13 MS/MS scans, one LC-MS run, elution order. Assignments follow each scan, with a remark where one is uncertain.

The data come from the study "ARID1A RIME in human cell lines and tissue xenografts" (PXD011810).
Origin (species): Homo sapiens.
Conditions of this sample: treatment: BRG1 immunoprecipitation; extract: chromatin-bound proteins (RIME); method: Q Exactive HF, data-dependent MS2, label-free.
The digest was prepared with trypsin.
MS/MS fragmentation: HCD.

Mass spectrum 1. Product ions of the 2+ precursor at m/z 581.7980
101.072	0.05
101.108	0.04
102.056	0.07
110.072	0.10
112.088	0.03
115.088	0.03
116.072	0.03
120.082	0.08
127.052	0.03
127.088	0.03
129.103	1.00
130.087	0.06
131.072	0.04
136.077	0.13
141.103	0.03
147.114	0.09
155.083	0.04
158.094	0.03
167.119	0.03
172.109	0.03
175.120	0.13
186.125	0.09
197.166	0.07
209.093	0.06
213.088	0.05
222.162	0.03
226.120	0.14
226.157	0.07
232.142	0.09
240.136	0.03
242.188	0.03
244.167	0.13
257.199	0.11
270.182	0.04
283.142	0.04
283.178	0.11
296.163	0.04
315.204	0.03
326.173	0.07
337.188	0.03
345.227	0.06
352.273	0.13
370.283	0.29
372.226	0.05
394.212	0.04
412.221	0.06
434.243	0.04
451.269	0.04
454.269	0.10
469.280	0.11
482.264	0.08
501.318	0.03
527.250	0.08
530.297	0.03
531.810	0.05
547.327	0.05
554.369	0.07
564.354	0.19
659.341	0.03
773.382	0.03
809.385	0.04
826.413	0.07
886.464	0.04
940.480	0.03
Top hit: KLSGSGENTNR (more likely than not)
Explained peaks: [(175.120, "y1"), (242.188, "b2"), (530.297, "b6"), (659.341, "b7"), (773.382, "b8"), (158.094, "y1-NH3"), (101.108, "a1"), (102.056, "imm(E)"), (112.088, "imm(R-NH3)")]

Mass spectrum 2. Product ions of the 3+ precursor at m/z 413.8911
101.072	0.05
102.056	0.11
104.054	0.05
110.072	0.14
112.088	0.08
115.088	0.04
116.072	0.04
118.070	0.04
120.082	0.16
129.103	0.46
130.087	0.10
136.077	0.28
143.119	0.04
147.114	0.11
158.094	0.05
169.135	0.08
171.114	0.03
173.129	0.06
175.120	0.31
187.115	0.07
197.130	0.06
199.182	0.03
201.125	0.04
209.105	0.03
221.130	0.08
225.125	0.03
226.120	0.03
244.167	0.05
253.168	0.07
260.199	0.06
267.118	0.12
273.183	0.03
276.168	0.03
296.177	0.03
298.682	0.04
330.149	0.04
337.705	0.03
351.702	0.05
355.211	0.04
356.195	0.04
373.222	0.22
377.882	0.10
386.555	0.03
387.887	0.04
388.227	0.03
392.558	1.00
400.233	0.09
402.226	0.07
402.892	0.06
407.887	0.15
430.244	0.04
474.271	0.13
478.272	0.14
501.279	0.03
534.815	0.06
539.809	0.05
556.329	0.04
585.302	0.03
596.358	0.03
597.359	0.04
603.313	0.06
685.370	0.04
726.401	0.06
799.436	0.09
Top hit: TVMNSKTHPPK (more likely than not)
Explained peaks: [(147.114, "y1"), (244.167, "y2"), (171.114, "y3++"), (201.125, "b2"), (129.103, "y1-H2O"), (130.087, "y1-NH3"), (173.129, "a2"), (407.887, "p-H2O+++"), (104.054, "imm(M)"), (110.072, "imm(H)")]

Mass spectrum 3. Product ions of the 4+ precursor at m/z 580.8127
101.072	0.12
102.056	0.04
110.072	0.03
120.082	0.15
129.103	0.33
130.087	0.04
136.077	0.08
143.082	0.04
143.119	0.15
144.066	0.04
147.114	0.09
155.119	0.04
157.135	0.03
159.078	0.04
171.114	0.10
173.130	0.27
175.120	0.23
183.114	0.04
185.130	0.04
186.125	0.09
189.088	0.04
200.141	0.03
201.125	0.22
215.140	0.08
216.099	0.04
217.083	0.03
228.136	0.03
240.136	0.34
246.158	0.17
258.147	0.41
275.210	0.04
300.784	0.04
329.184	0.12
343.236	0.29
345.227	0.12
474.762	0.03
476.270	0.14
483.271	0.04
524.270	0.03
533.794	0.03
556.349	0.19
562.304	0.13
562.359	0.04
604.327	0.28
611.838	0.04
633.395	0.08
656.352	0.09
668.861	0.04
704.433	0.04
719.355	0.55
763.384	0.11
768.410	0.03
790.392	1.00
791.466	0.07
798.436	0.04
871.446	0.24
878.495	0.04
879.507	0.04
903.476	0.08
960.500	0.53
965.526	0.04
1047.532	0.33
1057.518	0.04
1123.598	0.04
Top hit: WRELATNLNVGTSSSAASSLKK (highly likely)
Modified residues: none
Molecular formula: C99H166N30O34
Mass error: +1.5 ppm
Explained intensity: 18%
Explained peaks: [(147.114, "y1"), (275.210, "y2"), (562.359, "y5"), (633.395, "y6"), (704.433, "y7"), (791.466, "y8"), (878.495, "y9"), (965.526, "y10"), (483.271, "y10++"), (533.794, "y11++"), (1123.598, "y12"), (562.304, "y12++"), (611.838, "y13++"), (668.861, "y14++"), (656.352, "b5"), (871.446, "b7"), (129.103, "y1-H2O"), (130.087, "y1-NH3"), (102.056, "imm(E)")]

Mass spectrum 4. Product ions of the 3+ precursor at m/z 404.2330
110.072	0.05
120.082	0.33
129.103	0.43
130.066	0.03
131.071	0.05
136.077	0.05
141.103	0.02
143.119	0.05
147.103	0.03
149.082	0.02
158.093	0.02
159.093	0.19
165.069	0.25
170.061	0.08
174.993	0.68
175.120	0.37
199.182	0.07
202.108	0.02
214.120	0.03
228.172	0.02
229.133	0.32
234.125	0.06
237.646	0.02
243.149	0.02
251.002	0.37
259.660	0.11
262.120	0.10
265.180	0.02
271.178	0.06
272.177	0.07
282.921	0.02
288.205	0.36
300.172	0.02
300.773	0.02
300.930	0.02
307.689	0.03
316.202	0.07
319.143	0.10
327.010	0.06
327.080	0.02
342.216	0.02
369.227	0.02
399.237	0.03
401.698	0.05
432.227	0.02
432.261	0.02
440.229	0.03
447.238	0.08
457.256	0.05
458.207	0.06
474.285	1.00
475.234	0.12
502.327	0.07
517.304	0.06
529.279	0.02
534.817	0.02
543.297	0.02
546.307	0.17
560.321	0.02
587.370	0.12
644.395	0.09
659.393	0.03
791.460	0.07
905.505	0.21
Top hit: no confident match

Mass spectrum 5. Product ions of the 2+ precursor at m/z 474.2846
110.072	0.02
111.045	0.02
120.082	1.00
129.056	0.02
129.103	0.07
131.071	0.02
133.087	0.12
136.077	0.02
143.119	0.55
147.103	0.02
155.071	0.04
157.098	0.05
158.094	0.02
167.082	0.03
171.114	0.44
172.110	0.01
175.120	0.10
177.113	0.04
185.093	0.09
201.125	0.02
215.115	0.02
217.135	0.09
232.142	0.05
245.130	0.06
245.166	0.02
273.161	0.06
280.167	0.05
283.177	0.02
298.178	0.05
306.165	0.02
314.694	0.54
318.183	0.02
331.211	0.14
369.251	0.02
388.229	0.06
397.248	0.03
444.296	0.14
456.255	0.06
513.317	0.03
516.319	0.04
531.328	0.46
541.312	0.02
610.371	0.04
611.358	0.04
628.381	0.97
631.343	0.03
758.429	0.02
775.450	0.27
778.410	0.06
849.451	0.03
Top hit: no reliable match

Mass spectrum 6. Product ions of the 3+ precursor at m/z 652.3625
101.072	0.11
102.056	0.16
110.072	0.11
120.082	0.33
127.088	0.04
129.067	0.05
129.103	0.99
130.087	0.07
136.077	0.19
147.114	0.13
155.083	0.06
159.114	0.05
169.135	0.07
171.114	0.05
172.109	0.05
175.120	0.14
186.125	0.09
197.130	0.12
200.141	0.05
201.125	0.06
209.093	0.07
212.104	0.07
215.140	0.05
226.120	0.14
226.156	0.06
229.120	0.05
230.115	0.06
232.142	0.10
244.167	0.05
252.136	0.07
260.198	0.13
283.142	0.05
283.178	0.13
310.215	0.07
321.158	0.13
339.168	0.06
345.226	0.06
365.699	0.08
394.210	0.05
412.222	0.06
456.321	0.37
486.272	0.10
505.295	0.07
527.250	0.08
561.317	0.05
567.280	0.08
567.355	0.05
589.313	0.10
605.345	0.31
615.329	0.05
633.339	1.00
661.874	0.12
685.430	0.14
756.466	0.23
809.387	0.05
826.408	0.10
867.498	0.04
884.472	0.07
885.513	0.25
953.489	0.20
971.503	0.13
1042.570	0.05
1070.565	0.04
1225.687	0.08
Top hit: RDITFPPGSVEATQPVLK (almost certain)
Modified residues: none
Molecular formula: C88H143N23O27
Mass error: +6.8 ppm
Explained intensity: 76%
Protein match: AT-rich interactive domain-containing protein 1A (ARID1A, O14497)
Explained peaks: [(147.114, "y1"), (260.198, "y2"), (456.321, "y4"), (685.430, "y6"), (756.466, "y7"), (885.513, "y8"), (1225.687, "y12"), (661.874, "y13++"), (486.272, "b4"), (633.339, "b5"), (365.699, "b6++"), (884.472, "b8"), (971.503, "b9"), (1070.565, "b10"), (129.103, "y1-H2O"), (130.087, "y1-NH3"), (567.355, "y5-NH3"), (867.498, "y8-H2O"), (615.329, "b5-H2O"), (953.489, "b9-H2O"), (605.345, "a5"), (1042.570, "a10"), (127.088, "int(PG-CO)"), (155.083, "int(PG)"), (169.135, "int(PV-CO)"), (197.130, "int(PV)"), (201.125, "int(DI-CO)"), (212.104, "int(TQ-H2O)"), (215.140, "int(IT)"), (226.120, "int(QP)"), (229.120, "int(DI)"), (230.115, "int(TQ)"), (252.136, "int(PPG)"), (310.215, "int(PVL)"), (339.168, "int(PPGS)"), (567.280, "int(PPGSVE)"), (101.072, "imm(Q)"), (102.056, "imm(E)"), (120.082, "imm(F)")]

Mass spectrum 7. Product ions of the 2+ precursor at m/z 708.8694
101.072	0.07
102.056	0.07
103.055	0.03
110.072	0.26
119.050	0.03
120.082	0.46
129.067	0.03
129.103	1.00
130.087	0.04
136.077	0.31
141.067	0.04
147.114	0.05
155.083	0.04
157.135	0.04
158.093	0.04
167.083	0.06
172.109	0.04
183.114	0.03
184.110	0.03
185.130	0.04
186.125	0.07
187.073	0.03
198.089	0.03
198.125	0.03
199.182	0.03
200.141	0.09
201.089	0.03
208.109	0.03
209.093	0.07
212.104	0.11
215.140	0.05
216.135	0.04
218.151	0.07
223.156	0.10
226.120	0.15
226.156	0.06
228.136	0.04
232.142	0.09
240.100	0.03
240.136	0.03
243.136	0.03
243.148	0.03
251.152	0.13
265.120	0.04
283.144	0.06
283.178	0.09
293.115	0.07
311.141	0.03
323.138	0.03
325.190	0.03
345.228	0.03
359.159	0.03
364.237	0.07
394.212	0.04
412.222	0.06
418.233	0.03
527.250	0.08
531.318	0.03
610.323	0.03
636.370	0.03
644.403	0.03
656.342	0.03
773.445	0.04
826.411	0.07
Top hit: not identified

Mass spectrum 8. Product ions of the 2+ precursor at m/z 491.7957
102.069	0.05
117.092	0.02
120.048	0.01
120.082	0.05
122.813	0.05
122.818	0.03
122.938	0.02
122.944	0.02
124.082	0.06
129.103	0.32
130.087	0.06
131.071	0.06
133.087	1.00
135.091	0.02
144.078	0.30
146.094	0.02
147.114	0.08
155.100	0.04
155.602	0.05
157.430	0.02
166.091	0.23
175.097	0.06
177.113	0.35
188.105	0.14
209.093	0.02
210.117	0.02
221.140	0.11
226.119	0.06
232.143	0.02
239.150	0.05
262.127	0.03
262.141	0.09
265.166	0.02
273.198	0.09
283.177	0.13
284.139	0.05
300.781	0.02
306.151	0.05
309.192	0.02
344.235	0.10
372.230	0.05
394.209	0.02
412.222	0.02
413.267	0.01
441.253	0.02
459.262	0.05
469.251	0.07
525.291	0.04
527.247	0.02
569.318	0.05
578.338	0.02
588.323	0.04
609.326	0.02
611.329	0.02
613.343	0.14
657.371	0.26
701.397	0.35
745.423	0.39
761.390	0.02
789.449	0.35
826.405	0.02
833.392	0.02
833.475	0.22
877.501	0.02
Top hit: none found

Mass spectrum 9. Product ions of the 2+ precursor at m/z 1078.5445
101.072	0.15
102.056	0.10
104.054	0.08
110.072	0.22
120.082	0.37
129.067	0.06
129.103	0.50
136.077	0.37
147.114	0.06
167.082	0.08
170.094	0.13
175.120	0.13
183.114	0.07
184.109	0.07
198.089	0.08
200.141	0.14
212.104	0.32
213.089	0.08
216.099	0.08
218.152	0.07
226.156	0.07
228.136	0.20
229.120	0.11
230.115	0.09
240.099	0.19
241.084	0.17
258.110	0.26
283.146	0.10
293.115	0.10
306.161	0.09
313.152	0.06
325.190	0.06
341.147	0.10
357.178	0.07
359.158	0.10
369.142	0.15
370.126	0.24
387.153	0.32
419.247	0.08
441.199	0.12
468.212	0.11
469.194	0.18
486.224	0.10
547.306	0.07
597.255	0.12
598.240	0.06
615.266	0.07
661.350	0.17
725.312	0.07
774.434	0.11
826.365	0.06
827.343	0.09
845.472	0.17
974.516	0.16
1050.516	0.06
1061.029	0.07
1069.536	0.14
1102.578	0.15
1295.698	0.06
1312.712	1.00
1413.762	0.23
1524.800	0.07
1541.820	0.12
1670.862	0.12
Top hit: QEEVEQTPLQEALNQLMR (almost certain)
Modified residues: none
Molecular formula: C90H150N26O33S
Mass error: +7.7 ppm
Explained intensity: 64%
Protein match: Bromodomain-containing protein 7 (BRD7, Q9NPI1)
Explained peaks: [(175.120, "y1"), (306.161, "y2"), (419.247, "y3"), (547.306, "y4"), (661.350, "y5"), (774.434, "y6"), (845.472, "y7"), (974.516, "y8"), (1102.578, "y9"), (1312.712, "y11"), (1413.762, "y12"), (1541.820, "y13"), (1670.862, "y14"), (258.110, "b2"), (387.153, "b3"), (486.224, "b4"), (615.266, "b5"), (1524.800, "y13-NH3"), (240.099, "b2-H2O"), (241.084, "b2-NH3"), (369.142, "b3-H2O"), (370.126, "b3-NH3"), (468.212, "b4-H2O"), (469.194, "b4-NH3"), (597.255, "b5-H2O"), (598.240, "b5-NH3"), (725.312, "b6-H2O"), (826.365, "b7-H2O"), (827.343, "b7-NH3"), (101.072, "a1"), (230.115, "a2"), (359.158, "a3"), (1069.536, "p-H2O++"), (200.141, "int(LN-CO)"), (228.136, "int(LN)"), (229.120, "int(EV)"), (357.178, "int(VEQ)"), (102.056, "imm(E)"), (104.054, "imm(M)")]

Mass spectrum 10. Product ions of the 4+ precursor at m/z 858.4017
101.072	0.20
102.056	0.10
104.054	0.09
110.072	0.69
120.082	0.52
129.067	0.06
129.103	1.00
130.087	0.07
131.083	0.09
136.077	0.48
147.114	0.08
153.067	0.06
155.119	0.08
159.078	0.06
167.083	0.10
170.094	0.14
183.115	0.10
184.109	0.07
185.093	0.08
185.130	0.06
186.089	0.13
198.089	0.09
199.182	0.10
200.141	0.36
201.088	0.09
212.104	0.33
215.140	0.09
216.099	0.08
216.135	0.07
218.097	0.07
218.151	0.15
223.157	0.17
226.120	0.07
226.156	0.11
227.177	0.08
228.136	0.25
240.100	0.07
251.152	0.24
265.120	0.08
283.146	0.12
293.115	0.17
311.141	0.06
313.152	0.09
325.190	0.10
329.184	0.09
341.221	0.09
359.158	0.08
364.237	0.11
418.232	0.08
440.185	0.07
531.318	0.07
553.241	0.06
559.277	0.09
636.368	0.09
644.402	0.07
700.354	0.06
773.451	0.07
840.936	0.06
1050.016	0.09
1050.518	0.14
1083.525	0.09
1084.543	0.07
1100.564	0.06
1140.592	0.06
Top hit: no reliable match

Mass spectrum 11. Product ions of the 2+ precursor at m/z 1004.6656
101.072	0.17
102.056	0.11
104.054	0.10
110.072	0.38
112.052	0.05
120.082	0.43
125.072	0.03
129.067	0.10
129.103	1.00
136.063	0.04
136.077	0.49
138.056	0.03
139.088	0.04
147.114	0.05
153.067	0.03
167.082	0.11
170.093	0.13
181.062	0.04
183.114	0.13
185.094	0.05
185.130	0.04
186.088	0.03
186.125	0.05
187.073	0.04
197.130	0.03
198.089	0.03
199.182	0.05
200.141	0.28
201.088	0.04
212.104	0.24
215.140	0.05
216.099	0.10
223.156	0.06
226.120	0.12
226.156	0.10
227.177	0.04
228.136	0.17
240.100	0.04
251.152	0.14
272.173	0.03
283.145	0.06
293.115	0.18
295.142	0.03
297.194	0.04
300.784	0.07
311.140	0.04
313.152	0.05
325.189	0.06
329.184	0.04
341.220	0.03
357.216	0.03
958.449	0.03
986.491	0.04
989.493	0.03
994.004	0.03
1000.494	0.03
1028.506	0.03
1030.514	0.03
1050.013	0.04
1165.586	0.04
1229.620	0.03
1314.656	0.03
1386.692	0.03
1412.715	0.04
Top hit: no reliable match

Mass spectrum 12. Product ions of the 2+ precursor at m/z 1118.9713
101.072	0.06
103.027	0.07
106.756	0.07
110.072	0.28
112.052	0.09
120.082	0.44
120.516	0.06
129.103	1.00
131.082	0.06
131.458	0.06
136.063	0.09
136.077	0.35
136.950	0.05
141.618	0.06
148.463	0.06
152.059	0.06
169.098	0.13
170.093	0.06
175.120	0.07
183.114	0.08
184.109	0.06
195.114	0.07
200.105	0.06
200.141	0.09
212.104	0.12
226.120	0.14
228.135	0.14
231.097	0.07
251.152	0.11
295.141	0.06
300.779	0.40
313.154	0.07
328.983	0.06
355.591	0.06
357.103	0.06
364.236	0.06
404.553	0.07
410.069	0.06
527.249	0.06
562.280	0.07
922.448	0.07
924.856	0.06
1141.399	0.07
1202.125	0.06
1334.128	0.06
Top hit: no confident match

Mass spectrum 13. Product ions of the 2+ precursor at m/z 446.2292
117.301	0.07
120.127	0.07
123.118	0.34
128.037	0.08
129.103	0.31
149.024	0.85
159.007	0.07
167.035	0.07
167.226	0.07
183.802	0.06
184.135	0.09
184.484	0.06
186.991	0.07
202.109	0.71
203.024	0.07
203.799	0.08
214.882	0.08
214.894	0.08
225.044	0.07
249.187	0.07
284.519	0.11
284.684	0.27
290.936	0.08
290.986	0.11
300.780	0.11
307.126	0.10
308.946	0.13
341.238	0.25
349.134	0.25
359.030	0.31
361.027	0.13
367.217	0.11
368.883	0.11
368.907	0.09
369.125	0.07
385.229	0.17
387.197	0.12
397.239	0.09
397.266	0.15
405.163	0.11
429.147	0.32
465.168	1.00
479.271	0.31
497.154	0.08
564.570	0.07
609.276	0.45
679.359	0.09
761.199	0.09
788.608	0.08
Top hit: unidentified